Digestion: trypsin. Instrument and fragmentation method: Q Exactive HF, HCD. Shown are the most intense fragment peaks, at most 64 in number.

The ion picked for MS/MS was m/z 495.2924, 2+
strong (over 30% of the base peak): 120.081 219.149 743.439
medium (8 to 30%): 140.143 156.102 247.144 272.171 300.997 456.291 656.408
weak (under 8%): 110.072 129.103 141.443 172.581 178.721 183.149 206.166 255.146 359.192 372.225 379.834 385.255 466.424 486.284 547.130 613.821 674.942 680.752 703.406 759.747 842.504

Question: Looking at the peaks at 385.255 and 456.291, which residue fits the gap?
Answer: The peaks are 71.036 apart, matching alanine (A) with residue mass 71.037.

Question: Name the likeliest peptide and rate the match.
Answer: FVSK[+72.0211]ALPR - high

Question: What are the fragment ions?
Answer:
120.081  imm F
219.149  a(2)
247.144  b(2)
255.146  y(2)-NH3
272.171  y(2)
359.192  internal SK[+72.0211]A
372.225  y(6) 2+
385.255  y(3)
456.291  y(4)
486.284  precursor-H2O 2+
656.408  y(5)
743.439  y(6)
842.504  y(7)

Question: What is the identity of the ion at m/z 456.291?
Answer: Peak at m/z 456.291, assigned y(4): the last 4 residues (ALPR), charge 1+.

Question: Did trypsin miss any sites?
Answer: Zero.

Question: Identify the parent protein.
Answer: Fatty acid synthase (LOC113217410, A0A9C6XB73, Frankliniella occidentalis), residues 717 to 724.